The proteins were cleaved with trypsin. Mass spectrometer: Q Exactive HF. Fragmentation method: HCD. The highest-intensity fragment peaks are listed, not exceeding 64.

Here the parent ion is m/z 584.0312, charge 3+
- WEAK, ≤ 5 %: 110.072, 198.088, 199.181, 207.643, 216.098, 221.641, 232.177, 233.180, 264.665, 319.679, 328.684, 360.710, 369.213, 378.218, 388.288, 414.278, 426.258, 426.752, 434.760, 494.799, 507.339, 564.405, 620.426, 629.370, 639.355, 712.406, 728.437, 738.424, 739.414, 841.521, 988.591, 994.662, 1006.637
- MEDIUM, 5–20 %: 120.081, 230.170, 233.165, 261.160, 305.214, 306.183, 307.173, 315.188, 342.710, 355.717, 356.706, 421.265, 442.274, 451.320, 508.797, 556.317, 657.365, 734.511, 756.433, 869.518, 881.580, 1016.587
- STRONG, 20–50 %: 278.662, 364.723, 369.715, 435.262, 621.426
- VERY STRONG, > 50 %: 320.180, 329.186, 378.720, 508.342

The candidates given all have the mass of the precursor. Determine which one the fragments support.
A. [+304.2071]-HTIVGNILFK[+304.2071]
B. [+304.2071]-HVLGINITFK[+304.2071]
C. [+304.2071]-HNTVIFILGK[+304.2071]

Final answer: C, [+304.2071]-HNTVIFILGK[+304.2071].

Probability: 90%
Peak labels: immonium H (110.072); immonium F (120.081); int(NT-H2O) (198.088); int(NT) (216.098); b1++ (221.641); int(IF-CO) (233.165); int(IF) (261.160); b2++ (278.662); intact tag (305.214); b3-H2O++ (320.180); b3++ (329.186); b4-H2O++ (369.715); b4++ (378.720); a1 (414.278); b5-H2O++ (426.258); b5-NH3++ (426.752); b5++ (435.262); b1 (442.274); y1 (451.320); y2 (508.342); b6++ (508.797); b2 (556.317); y3 (621.426); a3 (629.370); b3-H2O (639.355); b3 (657.365); a4 (728.437); y4 (734.511); b4-H2O (738.424); b4-NH3 (739.414); b4 (756.433); a5 (841.521); b5 (869.518); y5 (881.580); a6 (988.591); y6 (994.662); b6 (1016.587)